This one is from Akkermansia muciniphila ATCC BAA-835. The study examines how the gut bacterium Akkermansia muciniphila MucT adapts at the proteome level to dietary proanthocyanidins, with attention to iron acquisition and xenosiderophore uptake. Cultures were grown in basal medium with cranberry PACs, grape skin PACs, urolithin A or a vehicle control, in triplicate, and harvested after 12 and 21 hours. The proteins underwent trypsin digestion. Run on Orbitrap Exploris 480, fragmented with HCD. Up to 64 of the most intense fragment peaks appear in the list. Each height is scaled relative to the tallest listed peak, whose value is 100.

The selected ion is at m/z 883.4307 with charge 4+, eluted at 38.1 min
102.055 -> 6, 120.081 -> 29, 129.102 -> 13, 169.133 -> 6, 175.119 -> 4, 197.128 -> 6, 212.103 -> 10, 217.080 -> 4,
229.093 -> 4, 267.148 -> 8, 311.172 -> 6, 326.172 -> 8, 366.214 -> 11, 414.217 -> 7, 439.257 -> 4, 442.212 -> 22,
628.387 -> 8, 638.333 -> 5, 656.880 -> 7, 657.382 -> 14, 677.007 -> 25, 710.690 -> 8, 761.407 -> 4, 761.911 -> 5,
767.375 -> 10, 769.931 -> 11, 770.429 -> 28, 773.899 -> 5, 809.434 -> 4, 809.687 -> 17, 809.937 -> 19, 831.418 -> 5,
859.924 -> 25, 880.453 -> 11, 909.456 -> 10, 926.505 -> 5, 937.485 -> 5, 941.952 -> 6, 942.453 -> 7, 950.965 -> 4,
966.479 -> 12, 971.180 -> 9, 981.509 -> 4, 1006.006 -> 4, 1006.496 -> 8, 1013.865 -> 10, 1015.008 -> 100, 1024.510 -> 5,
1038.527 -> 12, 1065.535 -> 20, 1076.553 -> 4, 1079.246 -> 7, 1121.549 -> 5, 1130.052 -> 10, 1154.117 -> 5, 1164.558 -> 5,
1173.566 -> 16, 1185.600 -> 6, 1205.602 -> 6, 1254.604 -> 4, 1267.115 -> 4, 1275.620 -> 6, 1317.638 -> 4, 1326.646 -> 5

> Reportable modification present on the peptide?
No.

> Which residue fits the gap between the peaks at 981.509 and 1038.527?
Here the gap is 57.018, a match for glycine (G) with its residue mass of 57.021.

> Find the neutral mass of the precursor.
Take the m/z, subtract 1.00728, multiply what remains by 4, and you get 3529.694 Da.

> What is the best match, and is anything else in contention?
1. VGPGMPVEITGFSETPNVGDELVEMENERAAKK 99%

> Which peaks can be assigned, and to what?
ion	m/z
immonium E	102.055
immonium F	120.081
a2	129.102
internal-PV-28	169.133
internal-PV	197.128
internal-PN	212.103
internal-SE	217.080
b4	311.172
internal-PVE	326.172
a5	414.217
internal-PVEI	439.257
b5	442.212
b7	638.333
y18(3+)	677.007
y19(3+)	710.690
b8	767.375
y13(2+)	773.899
y14(2+)	831.418
y15(2+)	859.924
b9	880.453
y16(2+)	909.456
y17(2+)	966.479
b10	981.509
y18-18(2+)	1006.006
y18-17(2+)	1006.496
y18(2+)	1015.008
b11	1038.527
y19(2+)	1065.535
y9	1076.553
y20(2+)	1130.052
y21-18(2+)	1164.558
y21(2+)	1173.566
b12	1185.600
y10	1205.602
y23(2+)	1275.620

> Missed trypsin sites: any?
missed=2; after R29 and K32.

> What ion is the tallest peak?
At m/z 1015.008 the ion is y18(2+), which denotes the last 18 residues (PNVGDELVEMENERAAKK), charge 2+.

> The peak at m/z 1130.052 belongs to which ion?
At m/z 1130.052 the ion is y20(2+), which denotes the last 20 residues (ETPNVGDELVEMENERAAKK), charge 2+.

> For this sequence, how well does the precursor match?
The computed m/z is 883.4340; the error is therefore -3.7 ppm.